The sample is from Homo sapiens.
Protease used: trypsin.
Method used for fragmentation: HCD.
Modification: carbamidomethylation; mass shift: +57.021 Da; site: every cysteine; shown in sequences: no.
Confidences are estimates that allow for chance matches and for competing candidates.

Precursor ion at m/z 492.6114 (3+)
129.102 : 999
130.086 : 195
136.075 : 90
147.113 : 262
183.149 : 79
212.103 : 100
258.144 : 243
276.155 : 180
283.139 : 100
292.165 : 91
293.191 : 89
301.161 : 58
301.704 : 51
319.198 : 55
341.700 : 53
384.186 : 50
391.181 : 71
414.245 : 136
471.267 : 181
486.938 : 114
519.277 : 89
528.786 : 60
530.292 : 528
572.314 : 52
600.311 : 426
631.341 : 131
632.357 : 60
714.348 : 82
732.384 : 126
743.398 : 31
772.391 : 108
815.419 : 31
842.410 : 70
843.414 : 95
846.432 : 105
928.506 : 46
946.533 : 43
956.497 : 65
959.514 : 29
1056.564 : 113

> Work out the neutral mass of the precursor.
1474.812 Da, which is the difference m/z − 1.00728 multiplied by 3.

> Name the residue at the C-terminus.
That is lysine (K).

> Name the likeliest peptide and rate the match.
1. KYKPLNTTPNATK, 99%

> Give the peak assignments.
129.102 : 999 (y1-H2O)
130.086 : 195 (y1-NH3)
136.075 : 90 (immonium Y)
147.113 : 262 (y1)
183.149 : 79 (unassigned)
212.103 : 100 (unassigned)
258.144 : 243 (unassigned)
276.155 : 180 (unassigned)
283.139 : 100 (internal-PNA)
292.165 : 91 (b2)
293.191 : 89 (unassigned)
301.161 : 58 (unassigned)
301.704 : 51 (unassigned)
319.198 : 55 (y3)
341.700 : 53 (unassigned)
384.186 : 50 (internal-TPNA)
391.181 : 71 (unassigned)
414.245 : 136 (b7-H2O++)
471.267 : 181 (unassigned)
486.938 : 114 (prec-NH3+++)
519.277 : 89 (unassigned)
528.786 : 60 (y10++)
530.292 : 528 (y5)
572.314 : 52 (unassigned)
600.311 : 426 (unassigned)
631.341 : 131 (y6)
632.357 : 60 (unassigned)
714.348 : 82 (unassigned)
732.384 : 126 (y7)
743.398 : 31 (unassigned)
772.391 : 108 (unassigned)
815.419 : 31 (unassigned)
842.410 : 70 (unassigned)
843.414 : 95 (unassigned)
846.432 : 105 (y8)
928.506 : 46 (unassigned)
946.533 : 43 (b8)
956.497 : 65 (unassigned)
959.514 : 29 (y9)
1056.564 : 113 (y10)

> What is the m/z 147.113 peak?
m/z 147.113: y1, the last residue (K), charge 1+.